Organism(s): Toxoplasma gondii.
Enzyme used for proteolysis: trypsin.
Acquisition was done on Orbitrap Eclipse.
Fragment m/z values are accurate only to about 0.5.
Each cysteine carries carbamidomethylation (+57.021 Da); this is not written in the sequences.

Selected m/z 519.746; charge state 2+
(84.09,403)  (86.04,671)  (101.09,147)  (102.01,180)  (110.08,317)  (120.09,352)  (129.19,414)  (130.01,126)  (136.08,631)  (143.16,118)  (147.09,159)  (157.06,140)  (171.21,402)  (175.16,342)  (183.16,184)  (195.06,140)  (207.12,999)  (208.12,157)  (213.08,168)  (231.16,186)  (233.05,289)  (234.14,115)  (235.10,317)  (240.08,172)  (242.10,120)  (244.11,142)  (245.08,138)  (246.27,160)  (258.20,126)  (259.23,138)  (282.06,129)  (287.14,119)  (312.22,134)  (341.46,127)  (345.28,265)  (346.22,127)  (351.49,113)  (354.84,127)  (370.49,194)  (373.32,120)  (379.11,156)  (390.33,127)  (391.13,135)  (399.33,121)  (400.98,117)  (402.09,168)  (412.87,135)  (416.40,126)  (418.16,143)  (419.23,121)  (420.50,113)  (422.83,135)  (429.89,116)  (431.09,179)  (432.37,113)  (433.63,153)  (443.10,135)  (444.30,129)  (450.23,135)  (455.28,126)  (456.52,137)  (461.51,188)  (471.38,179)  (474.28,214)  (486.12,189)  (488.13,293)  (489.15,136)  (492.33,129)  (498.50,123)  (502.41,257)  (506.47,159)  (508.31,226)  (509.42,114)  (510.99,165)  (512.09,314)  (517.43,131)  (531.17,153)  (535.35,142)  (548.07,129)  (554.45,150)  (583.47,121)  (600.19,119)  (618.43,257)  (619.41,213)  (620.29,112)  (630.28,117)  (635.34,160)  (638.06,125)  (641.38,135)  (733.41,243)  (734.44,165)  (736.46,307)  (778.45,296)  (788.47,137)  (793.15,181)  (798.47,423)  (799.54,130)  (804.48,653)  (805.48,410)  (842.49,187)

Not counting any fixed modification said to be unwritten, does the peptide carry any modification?
No reportable modification.

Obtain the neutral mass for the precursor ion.
Mass (neutral) 1037.477 Da, computed as (m/z − 1.00728) × 2.

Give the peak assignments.
y(1) (175.16) | y(2) (246.27) | y(3) (345.28) | y(6) (618.43) | y(7) (733.41) | y(8) (804.48) | b(2) (235.10) | b(5) (508.31) | a(2) (207.12) | p-H2O++ (510.99) | imm(F) (120.09) | y(8) 13C (805.48)

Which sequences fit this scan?
* SFADSADVAR (prob. 99%)

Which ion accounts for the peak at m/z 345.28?
m/z: 345.28 | Ion: y(3) | Description: the last 3 residues (VAR), charge 1+

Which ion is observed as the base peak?
That's a(2) at m/z 207.12, in other words the first 2 residues (SF), charge 1+, minus CO.